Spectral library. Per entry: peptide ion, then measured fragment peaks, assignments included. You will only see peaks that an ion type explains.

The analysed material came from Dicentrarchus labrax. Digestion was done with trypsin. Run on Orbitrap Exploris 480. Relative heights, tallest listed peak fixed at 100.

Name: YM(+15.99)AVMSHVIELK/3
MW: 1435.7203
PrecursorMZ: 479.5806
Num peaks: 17
129.102 43 y1-H2O
130.086 19 y1-NH3
136.076 100 imm. Y
147.113 34 y1
247.108 8 b2-CH4SO
260.197 28 y2
311.106 8 b2
318.150 6 internal M(+15.99)AV
361.219 12 y6-NH3²⁺
382.143 6 b3
413.244 5 y7²⁺
418.675 5 b7²⁺
502.325 8 y4
563.817 6 y10²⁺
601.392 6 y5
825.485 15 y7
956.531 8 y8
Reliability: 99%